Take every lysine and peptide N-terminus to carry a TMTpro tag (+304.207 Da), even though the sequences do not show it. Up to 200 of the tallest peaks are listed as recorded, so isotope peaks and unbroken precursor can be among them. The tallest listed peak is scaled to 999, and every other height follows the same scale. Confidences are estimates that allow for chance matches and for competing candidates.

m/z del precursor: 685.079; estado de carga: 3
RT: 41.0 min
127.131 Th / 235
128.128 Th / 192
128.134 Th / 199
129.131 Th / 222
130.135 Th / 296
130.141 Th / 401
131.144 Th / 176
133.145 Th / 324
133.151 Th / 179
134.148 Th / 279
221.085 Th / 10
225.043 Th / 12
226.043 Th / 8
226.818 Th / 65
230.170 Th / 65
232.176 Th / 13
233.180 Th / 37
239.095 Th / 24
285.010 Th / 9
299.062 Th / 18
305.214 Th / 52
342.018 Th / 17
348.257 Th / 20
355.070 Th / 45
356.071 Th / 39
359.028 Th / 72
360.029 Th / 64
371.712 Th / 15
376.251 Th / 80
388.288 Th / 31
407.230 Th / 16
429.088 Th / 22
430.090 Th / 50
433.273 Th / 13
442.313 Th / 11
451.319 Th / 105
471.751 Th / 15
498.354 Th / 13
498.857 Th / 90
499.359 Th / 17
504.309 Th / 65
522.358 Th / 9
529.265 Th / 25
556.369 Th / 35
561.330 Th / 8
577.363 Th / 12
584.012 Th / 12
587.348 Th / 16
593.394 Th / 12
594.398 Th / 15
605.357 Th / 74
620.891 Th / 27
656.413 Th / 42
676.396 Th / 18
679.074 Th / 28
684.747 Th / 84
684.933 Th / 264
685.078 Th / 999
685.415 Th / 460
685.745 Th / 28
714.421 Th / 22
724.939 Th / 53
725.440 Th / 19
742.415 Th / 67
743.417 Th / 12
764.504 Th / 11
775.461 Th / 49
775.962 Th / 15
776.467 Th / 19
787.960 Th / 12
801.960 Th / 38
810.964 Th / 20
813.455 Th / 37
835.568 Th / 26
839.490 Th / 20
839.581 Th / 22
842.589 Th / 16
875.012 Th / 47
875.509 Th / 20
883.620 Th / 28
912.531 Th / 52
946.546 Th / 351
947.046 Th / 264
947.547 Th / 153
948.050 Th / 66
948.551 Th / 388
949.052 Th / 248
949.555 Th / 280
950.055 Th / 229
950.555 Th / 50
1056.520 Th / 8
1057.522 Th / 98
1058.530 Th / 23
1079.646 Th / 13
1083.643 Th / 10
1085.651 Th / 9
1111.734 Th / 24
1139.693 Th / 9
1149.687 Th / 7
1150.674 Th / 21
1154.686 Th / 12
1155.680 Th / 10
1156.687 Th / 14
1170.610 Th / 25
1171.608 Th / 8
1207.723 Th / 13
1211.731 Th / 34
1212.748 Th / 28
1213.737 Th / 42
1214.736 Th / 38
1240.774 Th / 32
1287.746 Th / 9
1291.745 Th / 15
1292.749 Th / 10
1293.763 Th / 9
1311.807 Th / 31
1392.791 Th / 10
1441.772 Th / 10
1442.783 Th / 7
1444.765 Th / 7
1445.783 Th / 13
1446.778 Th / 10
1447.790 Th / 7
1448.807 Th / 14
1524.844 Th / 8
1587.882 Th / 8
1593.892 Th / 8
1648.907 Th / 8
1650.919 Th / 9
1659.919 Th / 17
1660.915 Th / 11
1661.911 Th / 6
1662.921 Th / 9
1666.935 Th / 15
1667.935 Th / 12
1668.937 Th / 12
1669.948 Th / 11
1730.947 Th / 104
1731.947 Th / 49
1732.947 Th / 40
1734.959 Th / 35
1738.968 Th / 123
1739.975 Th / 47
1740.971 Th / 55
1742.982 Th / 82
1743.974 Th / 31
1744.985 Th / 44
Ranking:
* AQTHAEDLKK	confident, 99%
PTMs: only the fixed ones | Molecular formula: C72[13C]21H156N18[15N]6O26 | Monoisotopic mass: 2052.2149 Da | Source protein: ATP synthase subunit b (atpF, Q6MGM3) | Stretches of unproven order: none
Assigned peaks: 451.319 [y1]; 883.620 [y2]; 442.313 [y2++]; 498.857 [y3++]; 1111.734 [y4]; 556.369 [y4++]; 1240.774 [y5]; 620.891 [y5++]; 1311.807 [y6]; 656.413 [y6++]; 724.939 [y7++]; 775.461 [y8++]; 839.490 [y9++]; 376.251 [b1]; 504.309 [b2]; 605.357 [b3]; 742.415 [b4]; 371.712 [b4++]; 813.455 [b5]; 407.230 [b5++]; 471.751 [b6++]; 1057.522 [b7]; 529.265 [b7++]; 1170.610 [b8]; 801.960 [b9++]; 587.348 [b3-H2O]; 348.257 [a1]; 577.363 [a3]; 714.421 [a4]; 679.074 [p-H2O+++]; 685.078 [p+++]; 305.214 [whole tag]; 127.131 [reporter ion]; 128.128 [reporter ion]; 128.134 [reporter ion]; 129.131 [reporter ion]; 130.135 [reporter ion]; 130.141 [reporter ion]; 131.144 [reporter ion]; 133.145 [reporter ion]; 133.151 [reporter ion]; 134.148 [reporter ion]; 499.359 [y3++ isotope]; 685.415 [p+++ isotope]; 685.745 [p+++ 2nd isotope]; 725.440 [y7++ isotope]; 743.417 [b4 isotope]; 775.962 [y8++ isotope]; 776.467 [y8++ 2nd isotope]; 1058.530 [b7 isotope]; 1171.608 [b8 isotope]

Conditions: Species of origin: Bdellovibrio bacteriovorus HD100. Sample conditions: strain: HD100 and K-12 MG1655; material: cell pellet; genotype: wild type; medium: Ca/HEPES buffer. Proteins were cut into peptides with trypsin. The mass spectrometer used for acquisition was Orbitrap Fusion Lumos.